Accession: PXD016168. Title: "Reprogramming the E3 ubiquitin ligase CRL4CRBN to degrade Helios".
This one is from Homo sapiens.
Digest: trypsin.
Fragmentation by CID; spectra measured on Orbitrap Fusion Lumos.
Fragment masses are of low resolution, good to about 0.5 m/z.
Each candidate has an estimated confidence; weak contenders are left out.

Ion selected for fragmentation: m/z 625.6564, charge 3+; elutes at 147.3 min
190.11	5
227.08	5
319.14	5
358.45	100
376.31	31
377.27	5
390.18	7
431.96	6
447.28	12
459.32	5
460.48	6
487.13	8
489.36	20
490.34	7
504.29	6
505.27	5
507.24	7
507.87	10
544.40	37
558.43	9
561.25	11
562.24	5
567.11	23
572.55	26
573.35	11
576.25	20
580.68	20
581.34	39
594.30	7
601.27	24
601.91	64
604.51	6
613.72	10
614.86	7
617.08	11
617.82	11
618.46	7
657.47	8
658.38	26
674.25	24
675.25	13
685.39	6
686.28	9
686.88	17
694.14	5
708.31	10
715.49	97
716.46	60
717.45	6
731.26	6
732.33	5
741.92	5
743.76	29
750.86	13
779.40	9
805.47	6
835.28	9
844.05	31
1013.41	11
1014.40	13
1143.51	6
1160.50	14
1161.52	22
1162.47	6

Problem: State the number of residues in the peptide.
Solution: Peptide length = 15 residues.

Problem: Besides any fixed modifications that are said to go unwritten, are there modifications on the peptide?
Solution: Yes, the peptide is modified: acetylation on the N-terminus, oxidation on M1 and a TMT 6/10/11-plex tag on K15.

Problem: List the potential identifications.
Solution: [Acetyl]-M[Oxidation]EANGLGPQGFPELK[TMT6plex]
Estimated confidence: 99%
Also possible: n/a

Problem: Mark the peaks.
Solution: 376.31 (y1), 489.36 (y2), 618.46 (y3), 715.49 (y4), 358.45 (y4++), 431.96 (y5++), 460.48 (y6++), 601.27 (y9++), 658.38 (y10++), 686.88 (y11++), 743.76 (y12++), 779.40 (y13++), 190.11 (b1), 319.14 (b2), 390.18 (b3), 504.29 (b4), 561.25 (b5), 674.25 (b6), 731.26 (b7), 1013.41 (b10), 507.24 (b10++), 1160.50 (b11), 580.68 (b11++), 487.13 (b4-NH3), 1143.51 (b11-NH3), 377.27 (y1 iso1), 490.34 (y2 iso1), 562.24 (b5 iso1), 675.25 (b6 iso1)

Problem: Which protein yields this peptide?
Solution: Uroporphyrinogen decarboxylase (UROD, P06132), residues 1 to 15.

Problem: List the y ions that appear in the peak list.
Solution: y1, y2, y3, y4, y5, y6, y9, y10, y11, y12 and y13.

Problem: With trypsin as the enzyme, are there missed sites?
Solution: Zero.